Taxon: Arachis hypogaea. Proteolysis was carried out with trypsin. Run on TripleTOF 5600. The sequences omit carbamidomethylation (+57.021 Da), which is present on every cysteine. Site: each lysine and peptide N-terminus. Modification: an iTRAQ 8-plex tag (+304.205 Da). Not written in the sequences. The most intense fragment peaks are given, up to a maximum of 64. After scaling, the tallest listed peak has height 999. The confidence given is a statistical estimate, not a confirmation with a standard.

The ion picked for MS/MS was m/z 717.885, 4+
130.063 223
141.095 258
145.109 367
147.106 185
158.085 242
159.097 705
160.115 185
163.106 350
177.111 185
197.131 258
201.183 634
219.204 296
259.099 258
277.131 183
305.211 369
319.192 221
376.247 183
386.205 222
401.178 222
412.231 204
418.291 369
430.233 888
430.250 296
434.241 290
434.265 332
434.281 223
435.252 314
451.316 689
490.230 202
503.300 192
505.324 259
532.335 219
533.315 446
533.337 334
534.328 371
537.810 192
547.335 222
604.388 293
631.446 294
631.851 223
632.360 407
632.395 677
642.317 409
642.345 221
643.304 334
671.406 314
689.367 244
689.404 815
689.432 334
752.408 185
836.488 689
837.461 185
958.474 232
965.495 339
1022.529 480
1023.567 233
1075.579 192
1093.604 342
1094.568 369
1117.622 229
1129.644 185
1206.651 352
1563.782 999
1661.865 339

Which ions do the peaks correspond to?
1563.782: y11
430.233: y4
689.404: b4
836.488: b5
632.395: b3
1022.529: b7
533.315: b2
642.317: y6
305.211: cleaved tag
1206.651: b9
1093.604: b8
671.406: b4-H2O
604.388: a3
505.324: a2
689.367: y10++
631.851: y9++
401.178: int VWD
412.231: y4-H2O
537.810: y7++
1075.579: b8-H2O

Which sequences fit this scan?
EVVGFEGALVWDTSKPDGTPR (confidence 99%)

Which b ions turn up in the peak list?
b2, b3, b4, b5, b7, b8 and b9.

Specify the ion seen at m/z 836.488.
That's b5 at m/z 836.488, in other words the first 5 residues (EVVGF), charge 1+.

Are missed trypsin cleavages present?
Missed cleavages: none.